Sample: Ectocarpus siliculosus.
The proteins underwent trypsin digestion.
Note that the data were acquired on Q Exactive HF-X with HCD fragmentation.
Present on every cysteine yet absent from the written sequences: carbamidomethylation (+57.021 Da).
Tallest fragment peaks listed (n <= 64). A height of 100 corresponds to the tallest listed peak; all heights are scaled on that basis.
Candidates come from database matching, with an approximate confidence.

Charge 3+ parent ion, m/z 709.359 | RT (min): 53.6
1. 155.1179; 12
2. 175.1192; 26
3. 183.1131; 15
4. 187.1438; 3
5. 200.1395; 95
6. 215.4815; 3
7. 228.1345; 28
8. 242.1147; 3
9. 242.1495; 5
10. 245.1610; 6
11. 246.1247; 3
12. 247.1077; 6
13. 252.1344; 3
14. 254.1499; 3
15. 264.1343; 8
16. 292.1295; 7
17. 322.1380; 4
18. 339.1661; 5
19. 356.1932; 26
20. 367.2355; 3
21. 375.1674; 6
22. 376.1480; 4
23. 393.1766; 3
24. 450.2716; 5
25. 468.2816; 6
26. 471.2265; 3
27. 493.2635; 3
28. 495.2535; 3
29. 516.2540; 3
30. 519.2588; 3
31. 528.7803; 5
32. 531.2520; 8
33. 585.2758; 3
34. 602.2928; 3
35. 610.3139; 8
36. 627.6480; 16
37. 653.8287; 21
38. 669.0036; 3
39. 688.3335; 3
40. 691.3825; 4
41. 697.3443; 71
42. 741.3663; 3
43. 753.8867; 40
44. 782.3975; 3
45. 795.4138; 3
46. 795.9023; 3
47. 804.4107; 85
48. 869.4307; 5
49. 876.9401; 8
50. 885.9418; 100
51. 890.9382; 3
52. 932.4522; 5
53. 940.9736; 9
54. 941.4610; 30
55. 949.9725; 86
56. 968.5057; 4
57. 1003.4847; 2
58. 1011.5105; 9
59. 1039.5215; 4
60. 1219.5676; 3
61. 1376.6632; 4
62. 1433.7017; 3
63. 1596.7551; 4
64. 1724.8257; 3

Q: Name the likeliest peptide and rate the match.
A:
  NIQYTISSYAVQARPSGDR, probability 99%

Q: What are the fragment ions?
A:
ion	m/z
y(1)+	175.1192
y(5)+	531.2520
y(9)++	493.2635
y(10)++	528.7803
y(11)++	610.3139
y(12)++	653.8287
y(13)++	697.3443
y(14)++	753.8867
y(15)++	804.4107
y(16)++	885.9418
y(17)++	949.9725
b(2)+	228.1345
b(3)+	356.1932
b(4)+	519.2588
y(7)-NH3+	741.3663
y(8)-NH3+	869.4307
y(10)-NH3+	1039.5215
y(13)-NH3+	1376.6632
y(13)-H2O++	688.3335
y(15)-NH3++	795.9023
y(16)-H2O++	876.9401
y(17)-H2O++	940.9736
y(17)-NH3++	941.4610
b(3)-NH3+	339.1661
b(5)-H2O+	602.2928
a(2)+	200.1395
internal-PSG	242.1147
internal-IQ	242.1495
internal-QY-CO	264.1343
internal-QY	292.1295
internal-SYA	322.1380
internal-QYT-H2O	375.1674
internal-QYT	393.1766

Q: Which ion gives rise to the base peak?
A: The peak at m/z 885.9418 comes from y(16)++, that is, the last 16 residues (YTISSYAVQARPSGDR), charge 2+.

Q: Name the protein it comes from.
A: Ribulose bisphosphate carboxylase small subunit (rbcS, P24395), residues 120 to 138.